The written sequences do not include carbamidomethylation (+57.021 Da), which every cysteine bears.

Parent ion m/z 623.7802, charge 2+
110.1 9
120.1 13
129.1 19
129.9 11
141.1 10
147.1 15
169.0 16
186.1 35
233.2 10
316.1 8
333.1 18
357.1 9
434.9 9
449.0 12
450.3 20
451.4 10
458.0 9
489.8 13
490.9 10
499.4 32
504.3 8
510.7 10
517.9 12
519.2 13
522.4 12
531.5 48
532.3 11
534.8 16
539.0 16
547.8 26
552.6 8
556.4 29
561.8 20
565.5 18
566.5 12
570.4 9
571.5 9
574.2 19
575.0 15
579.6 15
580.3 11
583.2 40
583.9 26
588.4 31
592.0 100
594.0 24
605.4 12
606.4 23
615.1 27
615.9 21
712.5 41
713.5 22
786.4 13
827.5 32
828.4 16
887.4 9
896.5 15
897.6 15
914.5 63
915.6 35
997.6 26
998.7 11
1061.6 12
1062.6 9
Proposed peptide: ANM[Oxidation]SDFDRFK [99%]
Elemental formula: C53H79N15O18S | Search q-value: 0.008 | From protein: Ribosomal protein RPL14 (RPL14, A0A125YYV8) | Protein positions: 127-136 | Taxon: Toxoplasma gondii
Assignments: y7 (914.5), y8++ (531.5), y5 (712.5), b2 (186.1), y7 iso1 (915.6), y6 (827.5), y9++ (588.4), precursor-H2O++ (615.1), y5 iso1 (713.5), y3 (450.3), y1-H2O (129.1), y4 (565.5), b3 (333.1), b2-NH3 (169.0), y6 iso1 (828.4), y1 (147.1), y7-H2O (896.5), Imm-F (120.1), y8 (1061.6), y7++ (458.0), y8 iso1 (1062.6), b3-NH3 (316.1)

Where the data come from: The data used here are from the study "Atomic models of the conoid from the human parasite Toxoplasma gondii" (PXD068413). The sample under study is from Toxoplasma gondii. Protein digestion was performed with trypsin. Source instrument: Orbitrap Eclipse. The fragment scans are low resolution (about ±0.5 m/z).